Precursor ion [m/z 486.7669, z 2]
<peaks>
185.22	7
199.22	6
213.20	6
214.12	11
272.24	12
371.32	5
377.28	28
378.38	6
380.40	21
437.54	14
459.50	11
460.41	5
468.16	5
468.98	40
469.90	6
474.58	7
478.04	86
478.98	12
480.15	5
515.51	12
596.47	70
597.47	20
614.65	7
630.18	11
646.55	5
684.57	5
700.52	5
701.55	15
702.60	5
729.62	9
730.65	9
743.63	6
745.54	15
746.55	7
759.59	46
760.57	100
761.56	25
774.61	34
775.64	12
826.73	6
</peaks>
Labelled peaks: b2+ at 214.12, y2+ at 272.24, y3+ at 371.32, b3+ at 377.28, b3+ 13C at 378.38, y6++ at 380.40, y7++ at 437.54, b4+ at 474.58, parent-H2O++ at 478.04, y5+ at 596.47, y5+ 13C at 597.47, b6-NH3+ at 684.57, b6+ at 701.55, b6+ 13C at 702.60, y6+ at 759.59
Ranked matches:
1) VNYPQVPR: firm, 99%
PTMs: none
Share of listed intensity explained: 49%
Cleavages seen: 6 of 7
From protein: RRM domain-containing protein (SELMODRAFT_15428, D8QNN8)
Residues: 91-98
Organism: Selaginella moellendorffii
Residues whose order the peaks leave open: P7-R8

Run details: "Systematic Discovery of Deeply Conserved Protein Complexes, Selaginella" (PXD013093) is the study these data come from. Source organism: Selaginella moellendorffii. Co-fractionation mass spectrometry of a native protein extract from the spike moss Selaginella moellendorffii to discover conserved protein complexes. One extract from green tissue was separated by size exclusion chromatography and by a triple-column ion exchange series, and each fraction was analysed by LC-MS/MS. Cleavage enzyme: trypsin. MS instrument: Orbitrap Fusion Lumos. Fragment m/z values are accurate only to about 0.5.